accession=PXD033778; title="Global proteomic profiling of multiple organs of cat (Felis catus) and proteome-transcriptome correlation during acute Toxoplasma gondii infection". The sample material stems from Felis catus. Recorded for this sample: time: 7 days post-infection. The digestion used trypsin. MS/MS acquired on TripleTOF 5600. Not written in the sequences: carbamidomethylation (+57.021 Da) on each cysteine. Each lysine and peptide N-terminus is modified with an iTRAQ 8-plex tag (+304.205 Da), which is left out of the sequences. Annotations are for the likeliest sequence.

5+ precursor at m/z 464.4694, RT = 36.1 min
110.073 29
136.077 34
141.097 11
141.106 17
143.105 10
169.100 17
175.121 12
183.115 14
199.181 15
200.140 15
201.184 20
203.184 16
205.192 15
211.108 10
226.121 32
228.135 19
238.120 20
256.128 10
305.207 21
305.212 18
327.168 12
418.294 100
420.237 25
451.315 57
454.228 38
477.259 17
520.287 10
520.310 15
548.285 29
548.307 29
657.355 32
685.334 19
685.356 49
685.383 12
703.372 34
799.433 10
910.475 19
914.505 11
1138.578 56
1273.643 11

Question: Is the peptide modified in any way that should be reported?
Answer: None to report.

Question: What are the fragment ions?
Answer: y1 +K (451.315) | b1 +D (420.237) | b2 +G (477.259) | b3 +A (548.307) | b4 +H (685.356) | b6 +PQ (910.475) | b8 +LD (1138.578) | a3 (520.310) | int PQLD (454.228) | imm. H (110.073) | imm. Y (136.077) | cleaved tag (305.212)

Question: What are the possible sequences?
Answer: DGAHPQLDYILLNIK [high]